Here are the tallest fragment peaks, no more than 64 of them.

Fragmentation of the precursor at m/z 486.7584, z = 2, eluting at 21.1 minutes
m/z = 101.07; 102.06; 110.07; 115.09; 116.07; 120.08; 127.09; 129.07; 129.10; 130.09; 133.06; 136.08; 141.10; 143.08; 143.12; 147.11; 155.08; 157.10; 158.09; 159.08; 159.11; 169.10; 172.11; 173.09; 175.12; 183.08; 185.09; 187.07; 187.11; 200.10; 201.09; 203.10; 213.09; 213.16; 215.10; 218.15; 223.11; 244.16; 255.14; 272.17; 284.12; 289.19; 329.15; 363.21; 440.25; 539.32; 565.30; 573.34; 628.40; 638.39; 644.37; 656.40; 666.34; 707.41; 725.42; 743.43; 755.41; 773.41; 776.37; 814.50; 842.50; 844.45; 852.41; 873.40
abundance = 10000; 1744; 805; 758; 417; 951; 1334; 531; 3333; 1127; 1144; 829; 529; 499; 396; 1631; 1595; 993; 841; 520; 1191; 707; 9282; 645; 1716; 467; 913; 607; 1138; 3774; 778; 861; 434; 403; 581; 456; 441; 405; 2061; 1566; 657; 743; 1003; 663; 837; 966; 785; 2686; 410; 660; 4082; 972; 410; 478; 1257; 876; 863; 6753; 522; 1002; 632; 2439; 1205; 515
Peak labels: 101.07 [a1] | 172.11 [a2] | 773.41 [y7] | 644.37 [y6] | 200.10 [b2] | 573.34 [y5] | 844.45 [y8] | 255.14 [y2-NH3] | 102.06 [imm. E] | 175.12 [y1] | 272.17 [y2] | 329.15 [b3] | 755.41 [y7-H2O] | 158.09 [y1-NH3] | 201.09 [int AE] | 173.09 [int AE-CO] | 129.07 [b1] | 159.08 [int AS] | 183.08 [int AE-H2O]
Candidates:
1. (+57.02)-AAEASTLPR (0.80)
Neutral mass: 971.502 Da

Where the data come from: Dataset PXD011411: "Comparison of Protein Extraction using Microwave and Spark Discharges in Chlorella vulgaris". Sample species: Chlorella vulgaris. Experimental condition: material: whole cells; treatment: spark discharge; extract: pellet; time: directly processed. Digest: trypsin. Instrument = Q Exactive; fragmentation = HCD.